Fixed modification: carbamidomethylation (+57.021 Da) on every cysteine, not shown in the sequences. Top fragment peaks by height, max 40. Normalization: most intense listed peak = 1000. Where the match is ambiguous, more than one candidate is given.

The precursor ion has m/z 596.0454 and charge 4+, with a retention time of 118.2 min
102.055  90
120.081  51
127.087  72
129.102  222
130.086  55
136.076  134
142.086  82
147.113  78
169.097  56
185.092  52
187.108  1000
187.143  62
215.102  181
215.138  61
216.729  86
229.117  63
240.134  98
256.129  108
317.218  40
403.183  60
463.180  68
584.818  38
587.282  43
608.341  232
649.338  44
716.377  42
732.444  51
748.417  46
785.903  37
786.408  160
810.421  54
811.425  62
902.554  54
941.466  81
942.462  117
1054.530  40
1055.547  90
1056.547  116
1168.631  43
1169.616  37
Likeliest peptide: EKPSYDTETDPSEGLMNVLKK (0.90)
Modified residues: none
Theoretical neutral mass: 2380.1468 Da
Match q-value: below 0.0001
Protein: Calcyclin-binding protein (CACYBP, Q9HB71)
Stretches of unproven order: E1-E8, T9-D10, P11-E13, G14-L15, M16-K20
Peak annotations:
mz,ion
102.055,a1
129.102,y1-H2O
130.086,y1-NH3
136.076,imm Y
147.113,y1
169.097,b3-H2O^2
240.134,b2-H2O
463.180,int. PSYD
587.282,b5-H2O
608.341,y11^2
716.377,y13^2
732.444,y6
902.554,y8

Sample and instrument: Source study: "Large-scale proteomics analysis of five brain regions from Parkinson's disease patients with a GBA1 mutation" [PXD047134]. Organism: Homo sapiens. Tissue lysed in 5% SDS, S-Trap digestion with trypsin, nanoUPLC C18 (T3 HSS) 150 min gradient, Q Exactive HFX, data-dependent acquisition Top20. Conditions of this sample: material: brain tissue; clinical group: idiopathic Parkinson's disease. Protease for the digest: trypsin. Fragmentation | HCD.